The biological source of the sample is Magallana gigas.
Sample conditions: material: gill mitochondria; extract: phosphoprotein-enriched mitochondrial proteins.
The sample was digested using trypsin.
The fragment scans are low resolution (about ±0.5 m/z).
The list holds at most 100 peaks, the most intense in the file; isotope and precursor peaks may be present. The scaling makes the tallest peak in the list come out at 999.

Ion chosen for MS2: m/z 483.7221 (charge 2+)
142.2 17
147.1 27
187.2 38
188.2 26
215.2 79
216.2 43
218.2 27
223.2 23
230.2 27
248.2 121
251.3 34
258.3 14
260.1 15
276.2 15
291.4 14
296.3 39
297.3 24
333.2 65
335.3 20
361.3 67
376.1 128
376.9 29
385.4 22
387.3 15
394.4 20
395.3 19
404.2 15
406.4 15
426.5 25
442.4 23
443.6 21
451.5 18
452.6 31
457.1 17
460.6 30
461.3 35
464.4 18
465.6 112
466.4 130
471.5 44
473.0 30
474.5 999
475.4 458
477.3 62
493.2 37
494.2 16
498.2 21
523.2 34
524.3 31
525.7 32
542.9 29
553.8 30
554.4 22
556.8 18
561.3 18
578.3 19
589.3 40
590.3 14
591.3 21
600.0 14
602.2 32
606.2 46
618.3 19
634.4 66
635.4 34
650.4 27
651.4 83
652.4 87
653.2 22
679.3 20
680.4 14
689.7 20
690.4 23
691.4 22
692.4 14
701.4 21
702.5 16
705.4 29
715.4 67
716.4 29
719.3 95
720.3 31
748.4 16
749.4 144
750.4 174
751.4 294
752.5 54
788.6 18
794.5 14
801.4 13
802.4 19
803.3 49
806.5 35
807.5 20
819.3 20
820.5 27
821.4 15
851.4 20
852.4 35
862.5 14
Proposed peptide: C(+57.02)GDC(+57.02)LITK
ID confidence: high
Monoisotopic mass: 965.4310 Da; Precursor error: -1.4 ppm; Share of listed intensity explained: 17%; Bond coverage: 7 of 7; Order not fixed by the main ion series: none
Identified fragments:
749.4: y6
248.2: y2
719.3: b6
361.3: y3
634.4: y5
333.2: b3
493.2: b4
806.5: y7
635.4: y5 isotope
720.3: b6 isotope
230.2: y2-H2O
218.2: b2
147.1: y1
820.5: b7
701.4: b6-H2O
807.5: y7 isotope
494.2: b4 isotope
821.4: b7 isotope